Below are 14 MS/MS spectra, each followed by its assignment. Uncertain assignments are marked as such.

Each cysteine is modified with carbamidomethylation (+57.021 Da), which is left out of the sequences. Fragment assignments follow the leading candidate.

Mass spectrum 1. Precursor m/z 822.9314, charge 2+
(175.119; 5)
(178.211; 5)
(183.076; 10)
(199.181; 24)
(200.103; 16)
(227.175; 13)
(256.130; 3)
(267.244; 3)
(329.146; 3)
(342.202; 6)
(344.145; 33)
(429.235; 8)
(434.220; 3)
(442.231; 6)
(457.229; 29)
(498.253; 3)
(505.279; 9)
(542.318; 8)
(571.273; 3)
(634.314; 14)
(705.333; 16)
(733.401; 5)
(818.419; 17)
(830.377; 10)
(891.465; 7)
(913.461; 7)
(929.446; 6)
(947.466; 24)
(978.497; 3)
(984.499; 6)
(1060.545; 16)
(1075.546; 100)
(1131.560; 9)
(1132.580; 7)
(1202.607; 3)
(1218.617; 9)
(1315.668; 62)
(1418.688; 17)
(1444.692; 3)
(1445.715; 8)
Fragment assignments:
- y4, 505.28
- y5, 634.31
- y6, 733.40
- y8, 891.47
- y9, 978.50
- y10, 1075.55
- y13, 1418.69
- b2, 227.18
- b3, 342.20
- b4, 457.23
- a2, 199.18
- a4, 429.24
- internal-LDD, 344.15
- internal-PSSAV, 442.23
- internal-PSSAVE, 571.27
Ranking:
  ILDDLPSSAVEMQVK | 99%
Modifications: none; Explained intensity: 52%; Measured neutral mass: 1643.848 Da

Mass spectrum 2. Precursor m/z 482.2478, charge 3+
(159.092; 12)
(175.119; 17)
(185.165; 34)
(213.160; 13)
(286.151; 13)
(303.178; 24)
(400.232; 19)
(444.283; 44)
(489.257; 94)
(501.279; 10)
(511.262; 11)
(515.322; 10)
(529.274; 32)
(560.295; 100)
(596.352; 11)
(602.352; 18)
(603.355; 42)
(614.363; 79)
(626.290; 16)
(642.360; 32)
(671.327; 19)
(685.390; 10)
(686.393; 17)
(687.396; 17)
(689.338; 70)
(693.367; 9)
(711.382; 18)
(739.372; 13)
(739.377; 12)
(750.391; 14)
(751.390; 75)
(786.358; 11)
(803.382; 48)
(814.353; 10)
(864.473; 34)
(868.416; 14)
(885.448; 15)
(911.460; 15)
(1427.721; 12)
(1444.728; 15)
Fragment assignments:
- y1, 175.12
- y2, 303.18
- y3, 489.26
- y4, 560.30
- y5, 689.34
- y6, 803.38
- b3, 400.23
- b4, 529.27
- b5, 642.36
- b7, 885.45
- y2-NH3, 286.15
- y5-H2O, 671.33
- y6-NH3, 786.36
- b4-H2O, 511.26
- b6-NH3, 739.37
- b7-NH3, 868.42
- a4, 501.28
- a5, 614.36
- precursor, 1444.73
- imm. W, 159.09
Ranking:
  RKDELNEAWQR | 99%
Modifications: none; Explained intensity: 60%; Measured neutral mass: 1443.722 Da

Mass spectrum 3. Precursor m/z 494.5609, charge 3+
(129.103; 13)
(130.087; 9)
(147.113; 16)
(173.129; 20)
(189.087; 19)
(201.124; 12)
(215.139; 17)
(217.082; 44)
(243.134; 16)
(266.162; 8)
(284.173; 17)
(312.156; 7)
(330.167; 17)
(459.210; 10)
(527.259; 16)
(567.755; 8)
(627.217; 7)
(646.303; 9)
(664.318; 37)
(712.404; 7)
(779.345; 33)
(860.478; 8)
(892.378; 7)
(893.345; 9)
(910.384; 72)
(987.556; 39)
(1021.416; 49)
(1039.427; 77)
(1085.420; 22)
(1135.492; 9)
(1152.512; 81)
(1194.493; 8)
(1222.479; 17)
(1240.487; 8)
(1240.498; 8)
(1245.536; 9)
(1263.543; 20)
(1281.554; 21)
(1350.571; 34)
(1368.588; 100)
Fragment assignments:
- y1, 147.11
- y2, 284.17
- y4, 527.26
- y5, 664.32
- y6, 779.35
- y7, 910.38
- y8, 1039.43
- y9, 1152.51
- y10, 1281.55
- y11, 1368.59
- b2, 201.12
- b3, 330.17
- y1-H2O, 129.10
- y1-NH3, 130.09
- y2-H2O, 266.16
- y5-H2O, 646.30
- y7-H2O, 892.38
- y8-H2O, 1021.42
- y9-NH3, 1135.49
- y9-H2O^2+, 567.76
- y10-H2O, 1263.54
- y11-H2O, 1350.57
- b3-H2O, 312.16
- a2, 173.13
- internal-SE-CO, 189.09
- internal-EL-CO, 215.14
- internal-SE, 217.08
- internal-EL, 243.13
- internal-SELE, 459.21
Ranking:
  ISELEMDHNEHK | 99%
Modifications: none; Explained intensity: 85%; Protein match: Prefoldin subunit 2 (LOC113505915, A0A7E5WVM7); Measured neutral mass: 1480.661 Da

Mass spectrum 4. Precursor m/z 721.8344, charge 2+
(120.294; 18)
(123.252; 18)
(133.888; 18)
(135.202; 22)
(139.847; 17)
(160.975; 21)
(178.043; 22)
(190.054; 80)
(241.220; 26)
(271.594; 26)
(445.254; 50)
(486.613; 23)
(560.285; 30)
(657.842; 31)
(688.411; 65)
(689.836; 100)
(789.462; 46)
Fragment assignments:
- y6, 688.41
- y7, 789.46
- b1, 190.05
- precursor-CH4SO^2+, 689.84
Ranking:
  (+42.01)-M(+15.99)DTTM(+15.99)TGSQIRK | 90%
Modifications: acetylation on the N-terminus, oxidation on M1 and oxidation on M5; Explained intensity: 47%; Protein match: Alanine--tRNA ligase (LOC113501557, A0A7E5WDQ2); Measured neutral mass: 1441.654 Da

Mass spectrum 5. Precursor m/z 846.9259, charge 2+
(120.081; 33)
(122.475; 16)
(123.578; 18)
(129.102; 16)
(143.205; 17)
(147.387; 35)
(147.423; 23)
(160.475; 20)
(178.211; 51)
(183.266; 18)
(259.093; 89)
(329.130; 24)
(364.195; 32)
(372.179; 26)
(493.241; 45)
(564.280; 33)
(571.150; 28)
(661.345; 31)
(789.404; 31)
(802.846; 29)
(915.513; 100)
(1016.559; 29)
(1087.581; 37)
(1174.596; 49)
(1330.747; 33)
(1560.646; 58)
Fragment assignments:
- y6, 661.35
- y7, 789.40
- y10, 1087.58
- y11, 1174.60
- b2, 259.09
- b3, 372.18
- y1-H2O, 129.10
- imm. F, 120.08
Ranking:
  EELFSNALQQLEGSK | 90%
Modifications: none; Explained intensity: 34%; Protein match: RRP12-like protein (LOC113502798, A0A7E5WHR7); Measured neutral mass: 1691.837 Da

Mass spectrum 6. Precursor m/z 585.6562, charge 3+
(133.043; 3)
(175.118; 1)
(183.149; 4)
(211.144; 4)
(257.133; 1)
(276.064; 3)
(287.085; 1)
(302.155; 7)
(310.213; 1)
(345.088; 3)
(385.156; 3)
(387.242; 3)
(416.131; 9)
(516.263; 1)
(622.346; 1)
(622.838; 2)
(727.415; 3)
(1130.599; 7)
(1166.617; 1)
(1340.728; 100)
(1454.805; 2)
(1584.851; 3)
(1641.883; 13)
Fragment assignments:
- y1, 175.12
- y9^2+, 516.26
- y10, 1130.60
- y11^2+, 622.35
- y12, 1340.73
- y13^2+, 727.42
- y14, 1584.85
- y15, 1641.88
- b3, 302.16
- internal-IP-CO, 183.15
- internal-IP, 211.14
- internal-PIV, 310.21
Ranking:
  IGMIPIVVEQTGRGER | 50%
  LGMIPIVVEQTGRGER | 50%
Mass alone cannot separate the I and L versions.
Measured neutral mass: 1753.947 Da

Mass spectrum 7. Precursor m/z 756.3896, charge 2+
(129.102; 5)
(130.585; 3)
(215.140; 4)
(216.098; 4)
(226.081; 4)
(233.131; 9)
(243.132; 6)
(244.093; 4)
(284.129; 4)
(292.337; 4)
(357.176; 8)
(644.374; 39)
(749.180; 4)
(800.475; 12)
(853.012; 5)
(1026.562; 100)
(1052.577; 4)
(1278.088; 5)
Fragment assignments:
- y6, 644.37
- y8, 800.48
- y10, 1026.56
- b2, 243.13
- b3, 357.18
- a2, 215.14
- internal-EN-CO, 216.10
- internal-EN-H2O, 226.08
- internal-EN, 244.09
Ranking:
  LENEPEGVPSTALR | 90%
Modifications: none; Explained intensity: 81%; Protein match: cyclin-dependent kinase (LOC118270113, A0A2H1V8G8); Measured neutral mass: 1510.765 Da

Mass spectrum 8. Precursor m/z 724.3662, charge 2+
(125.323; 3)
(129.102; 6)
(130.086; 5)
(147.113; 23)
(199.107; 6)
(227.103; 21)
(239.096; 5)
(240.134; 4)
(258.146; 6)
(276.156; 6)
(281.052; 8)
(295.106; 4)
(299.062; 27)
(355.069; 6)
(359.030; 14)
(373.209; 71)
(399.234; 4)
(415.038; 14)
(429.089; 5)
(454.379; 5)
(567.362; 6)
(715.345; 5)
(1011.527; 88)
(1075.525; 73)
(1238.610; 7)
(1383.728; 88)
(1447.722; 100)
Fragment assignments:
- y1, 147.11
- y2, 276.16
- y3, 373.21
- b3, 399.23
- b9, 1075.53
- y1-H2O, 129.10
- y1-NH3, 130.09
- y2-H2O, 258.15
- b9-CH4SO, 1011.53
- precursor, 1447.72
Ranking:
  LREPVM(+15.99)FADPEK | 90%
Modifications: oxidation on M6; Explained intensity: 63%; Protein match: 28S ribosomal protein S22, mitochondrial (LOC113491756, A0A7E5V8U9); Measured neutral mass: 1446.718 Da

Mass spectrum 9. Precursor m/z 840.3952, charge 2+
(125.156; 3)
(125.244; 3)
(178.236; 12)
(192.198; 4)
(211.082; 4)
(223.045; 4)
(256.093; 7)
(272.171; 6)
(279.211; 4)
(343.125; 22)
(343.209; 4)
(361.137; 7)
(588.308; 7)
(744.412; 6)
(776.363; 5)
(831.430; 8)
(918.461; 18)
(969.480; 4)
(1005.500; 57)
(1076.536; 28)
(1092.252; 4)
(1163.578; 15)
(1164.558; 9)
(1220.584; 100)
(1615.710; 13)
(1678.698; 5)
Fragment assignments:
- y2, 272.17
- y3, 343.21
- y6, 588.31
- y8, 744.41
- y9, 831.43
- y10, 918.46
- y11, 1005.50
- y12, 1076.54
- y13, 1163.58
- y14, 1220.58
- b4, 361.14
- b3-H2O, 256.09
- b4-H2O, 343.13
Ranking:
  DSASVGSASSSGVSSAAPR | 99%
Modifications: none; Explained intensity: 80%; Protein match: ubiquitinyl hydrolase 1 (LOC113503194, A0A7E5WL47); Measured neutral mass: 1678.776 Da

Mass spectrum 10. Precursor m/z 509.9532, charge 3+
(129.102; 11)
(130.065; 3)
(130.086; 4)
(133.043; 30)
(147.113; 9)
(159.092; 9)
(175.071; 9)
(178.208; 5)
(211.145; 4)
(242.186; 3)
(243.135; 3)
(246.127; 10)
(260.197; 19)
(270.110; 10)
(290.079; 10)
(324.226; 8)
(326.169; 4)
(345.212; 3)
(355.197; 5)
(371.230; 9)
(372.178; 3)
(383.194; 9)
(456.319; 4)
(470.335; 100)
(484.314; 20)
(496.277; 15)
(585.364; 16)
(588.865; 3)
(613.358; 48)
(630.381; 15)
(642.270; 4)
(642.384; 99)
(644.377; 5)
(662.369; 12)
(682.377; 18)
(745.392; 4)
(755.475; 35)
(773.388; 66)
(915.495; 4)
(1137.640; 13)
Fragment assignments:
- y1, 147.11
- y2, 260.20
- y4, 470.34
- y5, 585.36
- y6, 642.38
- y7, 755.48
- y8, 915.50
- b2, 242.19
- b3, 371.23
- b4, 484.31
- b5, 613.36
- b6, 773.39
- y1-H2O, 129.10
- y1-NH3, 130.09
- a4, 456.32
- a6, 745.39
- internal-PL, 211.15
- internal-LE, 243.14
- internal-GDP, 270.11
- internal-EC, 290.08
- internal-ELE, 372.18
- internal-LGDP, 383.19
- imm. C(cam), 133.04
Ranking:
  KLELECLGDPLLK | 99%
Modifications: only the fixed ones; Explained intensity: 79%; Protein match: Organic cation transporter protein-like (LOC113493833, A0A7E5VHD4); Measured neutral mass: 1526.838 Da

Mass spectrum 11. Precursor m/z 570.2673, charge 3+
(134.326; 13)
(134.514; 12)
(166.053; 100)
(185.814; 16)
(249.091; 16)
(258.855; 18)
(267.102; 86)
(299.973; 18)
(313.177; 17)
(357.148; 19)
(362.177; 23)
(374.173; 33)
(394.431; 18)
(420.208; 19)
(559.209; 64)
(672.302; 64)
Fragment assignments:
- y1, 166.05
- y2, 267.10
- b3, 357.15
- b5, 559.21
- b6, 672.30
- y2-H2O, 249.09
- y3-H2O, 362.18
- internal-IME, 374.17
Ranking:
  NNQSDIVNAIMELTM(+15.99) | 90%
Modifications: oxidation on M15; Explained intensity: 76%; Measured neutral mass: 1707.780 Da

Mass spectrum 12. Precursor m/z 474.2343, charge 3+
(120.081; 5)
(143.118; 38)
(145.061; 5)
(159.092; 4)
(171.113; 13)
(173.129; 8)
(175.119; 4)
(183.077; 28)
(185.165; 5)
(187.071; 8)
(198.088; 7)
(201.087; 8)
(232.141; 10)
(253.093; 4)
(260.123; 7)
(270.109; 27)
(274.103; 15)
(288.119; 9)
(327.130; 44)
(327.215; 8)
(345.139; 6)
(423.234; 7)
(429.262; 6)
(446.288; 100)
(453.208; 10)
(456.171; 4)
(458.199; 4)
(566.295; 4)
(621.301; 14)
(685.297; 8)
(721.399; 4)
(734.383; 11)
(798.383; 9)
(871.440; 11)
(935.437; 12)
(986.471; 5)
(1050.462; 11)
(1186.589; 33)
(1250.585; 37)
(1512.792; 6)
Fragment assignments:
- y1, 175.12
- y3, 423.23
- y5, 685.30
- y6, 798.38
- y7, 935.44
- y8, 1050.46
- y10, 1250.59
- b2, 171.11
- y5-CH4SO, 621.30
- y6-CH4SO, 734.38
- y7-CH4SO, 871.44
- y8-CH4SO, 986.47
- y10-CH4SO, 1186.59
- a2, 143.12
- internal-SLDH, 453.21
- imm. F, 120.08
Ranking:
  AVSLDHIM(+15.99)DFTR | 99%
Modifications: oxidation on M8; Explained intensity: 41%; Measured neutral mass: 1419.681 Da

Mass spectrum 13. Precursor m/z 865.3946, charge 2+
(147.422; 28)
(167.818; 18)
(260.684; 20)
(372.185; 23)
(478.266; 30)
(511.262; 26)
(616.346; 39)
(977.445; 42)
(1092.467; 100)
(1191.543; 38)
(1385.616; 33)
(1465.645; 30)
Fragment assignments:
- y5, 616.35
- y8, 977.45
- y9, 1092.47
- y10, 1191.54
- y12, 1385.62
Ranking:
  STGVGHVDMDDIVNDR | 90%
Modifications: none; Explained intensity: 59%; Measured neutral mass: 1728.775 Da

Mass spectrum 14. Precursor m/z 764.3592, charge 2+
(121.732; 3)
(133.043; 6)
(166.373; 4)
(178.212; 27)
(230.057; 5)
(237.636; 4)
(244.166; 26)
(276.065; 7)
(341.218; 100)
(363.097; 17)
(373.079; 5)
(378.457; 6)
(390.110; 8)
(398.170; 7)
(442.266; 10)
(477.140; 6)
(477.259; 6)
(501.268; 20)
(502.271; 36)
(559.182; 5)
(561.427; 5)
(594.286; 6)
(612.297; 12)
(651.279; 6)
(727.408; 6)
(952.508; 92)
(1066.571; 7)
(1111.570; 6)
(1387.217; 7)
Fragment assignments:
- y2, 244.17
- y3, 341.22
- y4, 442.27
- y7, 727.41
- y9, 952.51
- y10, 1066.57
- b5-NH3, 559.18
- internal-CD, 276.07
- internal-SCD, 363.10
- internal-CDN, 390.11
- internal-PQGD, 398.17
- internal-SCDN, 477.14
- internal-PQGDIT, 612.30
- imm. C(cam), 133.04
Ranking:
  VSCDNPQGDITPPK | 90%
Modifications: only the fixed ones; Explained intensity: 68%; Protein match: Nuclear pore complex protein Nup153 (LOC113506133, A0A7E5WVF1); Measured neutral mass: 1526.704 Da

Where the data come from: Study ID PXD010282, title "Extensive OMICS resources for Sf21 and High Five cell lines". Species in the dataset: Spodoptera frugiperda and Trichoplusia ni. The peptides result from digestion with trypsin. Fragments with a clear isotope pattern were recalculated as singly charged ions.